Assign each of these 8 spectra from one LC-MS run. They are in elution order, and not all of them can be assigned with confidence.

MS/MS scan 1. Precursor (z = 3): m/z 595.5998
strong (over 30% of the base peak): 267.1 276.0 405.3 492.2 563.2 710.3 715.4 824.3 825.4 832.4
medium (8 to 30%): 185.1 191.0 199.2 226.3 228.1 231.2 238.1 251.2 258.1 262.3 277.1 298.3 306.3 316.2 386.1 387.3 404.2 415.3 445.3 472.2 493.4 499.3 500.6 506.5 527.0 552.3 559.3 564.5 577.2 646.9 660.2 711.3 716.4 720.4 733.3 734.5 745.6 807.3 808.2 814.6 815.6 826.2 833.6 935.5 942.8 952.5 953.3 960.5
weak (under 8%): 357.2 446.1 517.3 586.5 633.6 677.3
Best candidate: EHHLSEVQN(deam)M(ox)ASEEK
Match confidence: leaning
Other possibilities: EHHLSEVQNM(ox)ASEEK with an M+1 precursor (doubtful)
Peak labels under the best match:
267.1 b_2
276.0 y_2
404.2 b_3
405.3 y_3
492.2 y_4
517.3 b_4
527.0 y_9^2
563.2 y_5
710.3 y_6
711.3 y_6 13C
715.4 b_6-H2O
716.4 b_6-H2O 13C
733.3 b_6
734.5 b_6 13C
825.4 y_7
826.2 y_7 13C
832.4 b_7
833.6 b_7 13C
953.3 y_8
960.5 b_8

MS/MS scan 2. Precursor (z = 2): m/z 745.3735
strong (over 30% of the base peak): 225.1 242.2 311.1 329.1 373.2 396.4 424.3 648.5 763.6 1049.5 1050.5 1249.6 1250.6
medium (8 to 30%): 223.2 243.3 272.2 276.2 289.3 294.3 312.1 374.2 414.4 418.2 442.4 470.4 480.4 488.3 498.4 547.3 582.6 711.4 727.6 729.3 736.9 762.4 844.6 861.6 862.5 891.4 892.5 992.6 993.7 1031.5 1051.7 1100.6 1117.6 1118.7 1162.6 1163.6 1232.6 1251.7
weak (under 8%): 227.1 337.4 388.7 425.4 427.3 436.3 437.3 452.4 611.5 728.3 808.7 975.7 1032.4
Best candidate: ELN(deam)SAIGTSKDPEK
Match confidence: tentative
Peak labels:
225.1 b_2-H2O
276.2 y_2
373.2 y_3
374.2 y_3 13C
427.3 b_4-H2O
488.3 y_4 or a_5
498.4 b_5-H2O
611.5 b_6-H2O
861.6 y_8
1100.6 b_11-NH3
1117.6 b_11

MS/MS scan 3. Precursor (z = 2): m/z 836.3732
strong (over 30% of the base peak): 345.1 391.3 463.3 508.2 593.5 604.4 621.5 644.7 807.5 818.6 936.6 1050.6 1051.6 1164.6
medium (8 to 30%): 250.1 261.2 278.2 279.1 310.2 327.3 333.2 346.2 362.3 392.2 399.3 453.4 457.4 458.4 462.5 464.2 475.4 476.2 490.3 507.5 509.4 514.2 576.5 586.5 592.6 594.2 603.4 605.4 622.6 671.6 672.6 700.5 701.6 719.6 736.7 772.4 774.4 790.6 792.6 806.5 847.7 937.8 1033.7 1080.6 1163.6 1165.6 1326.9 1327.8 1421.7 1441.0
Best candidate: TENYIN(deam)ENTETQSK
Match confidence: fairly confident
Other possibilities: TEN(deam)YINENTETQSK (doubtful)
Modifications: deamidation on N6
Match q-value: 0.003
Order not shown by the fragments: T1-N3, N8-T9, Q12-K14
Peak labels under the best match:
327.3 b_3-H2O
345.1 b_3
362.3 y_3
463.3 y_4
464.2 y_4 13C
490.3 b_4-H2O
508.2 b_4
592.6 y_5
593.5 a_5
603.4 b_5-H2O
604.4 b_5-NH3
621.5 b_5
622.6 b_5 13C
807.5 y_7
936.6 y_8
1080.6 b_9
1164.6 y_10
1165.6 y_10 13C
1327.8 y_11
1421.7 b_12-NH3

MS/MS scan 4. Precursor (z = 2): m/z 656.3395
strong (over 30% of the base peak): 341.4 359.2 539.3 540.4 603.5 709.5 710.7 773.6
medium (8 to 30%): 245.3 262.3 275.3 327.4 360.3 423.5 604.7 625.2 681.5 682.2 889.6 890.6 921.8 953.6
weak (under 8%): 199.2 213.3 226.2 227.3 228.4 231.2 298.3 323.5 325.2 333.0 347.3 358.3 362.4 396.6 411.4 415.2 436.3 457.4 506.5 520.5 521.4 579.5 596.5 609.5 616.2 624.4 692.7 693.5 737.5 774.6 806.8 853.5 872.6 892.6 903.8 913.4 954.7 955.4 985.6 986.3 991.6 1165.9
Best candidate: LGRPDGIPM(ox)PDK
Match confidence: confident
Modifications: oxidation on M9
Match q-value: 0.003
Order not shown by the fragments: L1-R3, P4-D5, D11-K12
Peak labels:
245.3 y_2-NH3
262.3 y_2
327.4 b_3
359.2 y_3
360.3 y_3 13C
506.5 y_4
521.4 b_5-H2O
539.3 b_5
579.5 b_6-NH3
596.5 b_6
603.5 y_5
604.7 y_5 13C
681.5 a_7
709.5 b_7
710.7 b_7 13C
773.6 y_7
774.6 y_7 13C
953.6 b_9
954.7 b_9 13C
985.6 y_9

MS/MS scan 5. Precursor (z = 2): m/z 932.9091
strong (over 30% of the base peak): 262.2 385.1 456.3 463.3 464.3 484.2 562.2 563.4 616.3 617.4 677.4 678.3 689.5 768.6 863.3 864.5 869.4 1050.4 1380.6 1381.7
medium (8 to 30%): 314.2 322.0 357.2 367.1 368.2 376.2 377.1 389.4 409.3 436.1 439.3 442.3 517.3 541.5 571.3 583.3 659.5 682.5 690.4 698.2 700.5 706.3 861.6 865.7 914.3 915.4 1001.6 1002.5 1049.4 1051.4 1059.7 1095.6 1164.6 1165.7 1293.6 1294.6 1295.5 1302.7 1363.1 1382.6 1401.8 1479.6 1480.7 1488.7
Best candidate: AELAVSEDGEGEDVSN(deam)SR
Match confidence: fairly confident
Other possibilities: AELAVSEDGEGEDVSNSR with an M+1 precursor (doubtful)
Modifications: deamidation on N16
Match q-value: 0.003
Order not shown by the fragments: A1-L3, G9-E10, G11-D13, S17-R18
Peak labels under the best match:
262.2 y_2
314.2 b_3
357.2 a_4
377.1 y_3
385.1 b_4
456.3 a_5
464.3 y_4
484.2 b_5
563.4 y_5
571.3 b_6
583.3 y_11^2
682.5 b_7-H2O or y_13-H2O^2
1001.6 b_10
1002.5 b_10 13C
1050.4 y_10
1051.4 y_10 13C
1381.7 y_13
1382.6 y_13 13C
1401.8 b_14
1480.7 y_14
1488.7 b_15

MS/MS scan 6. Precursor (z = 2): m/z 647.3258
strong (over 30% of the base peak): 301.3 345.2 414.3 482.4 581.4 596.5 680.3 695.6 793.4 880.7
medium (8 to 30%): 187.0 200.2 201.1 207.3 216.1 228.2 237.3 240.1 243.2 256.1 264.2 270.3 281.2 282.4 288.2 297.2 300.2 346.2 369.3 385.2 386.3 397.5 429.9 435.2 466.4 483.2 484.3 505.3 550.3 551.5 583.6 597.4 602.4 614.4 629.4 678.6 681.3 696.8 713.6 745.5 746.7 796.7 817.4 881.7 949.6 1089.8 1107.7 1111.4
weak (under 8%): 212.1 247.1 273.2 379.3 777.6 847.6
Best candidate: GENLSLVVHGPGD
Match confidence: confident
Modifications: none
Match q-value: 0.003
Order not shown by the fragments: G1-E2, P11-D13
Peak labels:
187.0 b_2
270.3 y_3-H2O
273.2 a_3
288.2 y_3
301.3 b_3
345.2 y_4
386.3 a_4
397.5 y_8^2 or b_4-NH3
414.3 b_4
482.4 y_5
484.3 b_5-NH3
581.4 y_6
596.5 b_6-H2O
614.4 b_6
680.3 y_7
681.3 y_7 13C
695.6 b_7-H2O
696.8 b_7-H2O 13C
713.6 b_7
793.4 y_8
880.7 y_9
881.7 y_9 13C
949.6 b_9
1107.7 y_11

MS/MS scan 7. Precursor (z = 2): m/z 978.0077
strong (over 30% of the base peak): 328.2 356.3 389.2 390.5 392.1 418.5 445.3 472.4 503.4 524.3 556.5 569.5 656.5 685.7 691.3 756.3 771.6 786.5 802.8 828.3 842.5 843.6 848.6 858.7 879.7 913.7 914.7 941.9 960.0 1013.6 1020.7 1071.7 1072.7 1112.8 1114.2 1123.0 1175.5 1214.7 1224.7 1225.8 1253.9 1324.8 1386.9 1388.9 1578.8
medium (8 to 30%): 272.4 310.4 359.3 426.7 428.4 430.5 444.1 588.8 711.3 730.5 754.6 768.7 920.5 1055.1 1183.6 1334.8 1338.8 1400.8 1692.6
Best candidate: VQPEEM(ox)AVLVADSPISPR with an M+1 precursor
Match confidence: confident
Modifications: oxidation on M6
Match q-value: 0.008
Order not shown by the fragments: V1-M6, A7-L9, P17-R18
Peak labels:
272.4 y_2
359.3 y_3
472.4 y_4
569.5 y_5
656.5 y_6
730.5 b_6
771.6 y_7
842.5 y_8
843.6 y_8 13C
1013.6 b_9
1112.8 b_10
1183.6 b_11
1224.7 y_12

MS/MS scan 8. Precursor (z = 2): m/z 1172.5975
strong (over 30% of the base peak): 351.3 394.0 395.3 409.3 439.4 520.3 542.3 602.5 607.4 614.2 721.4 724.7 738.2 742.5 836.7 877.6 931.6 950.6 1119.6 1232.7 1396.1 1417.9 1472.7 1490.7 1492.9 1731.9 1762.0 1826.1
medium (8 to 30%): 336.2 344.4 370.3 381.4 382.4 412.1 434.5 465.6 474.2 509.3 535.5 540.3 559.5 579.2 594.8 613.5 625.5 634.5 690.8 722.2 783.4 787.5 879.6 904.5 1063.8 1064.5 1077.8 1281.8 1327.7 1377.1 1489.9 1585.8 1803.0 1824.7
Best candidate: ISNINAEIQQGLLGGN(deam)NSPEFK
Match confidence: tentative
Other possibilities: ISNINAEIQQGLLGGNN(deam)SPEFK (doubtful)
Peak labels under the best match:
520.3 y_4
542.3 b_5
607.4 y_5
613.5 b_6
721.4 y_6
722.2 y_6 13C
742.5 b_7
950.6 y_9
1063.8 y_20-H2O^2
1281.8 b_12
1489.9 y_14
1585.8 y_15-NH3
1731.9 y_16
1803.0 y_17

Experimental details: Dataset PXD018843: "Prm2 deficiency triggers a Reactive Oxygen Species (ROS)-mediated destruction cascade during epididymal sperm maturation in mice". Sample origin: Mus musculus. Sperm lysed in RIPA with DTT; SDS-PAGE, lanes cut into 12 fractions, in-gel tryptic digestion; nanoAcquity LC on HSS-T3 C18 column coupled to LTQ Orbitrap Elite; label-free quantification. Enzymatic digestion was performed using trypsin. MS/MS on LTQ Orbitrap Elite, fragmentation by CID. Fragment masses are of low resolution, good to about 0.5 m/z.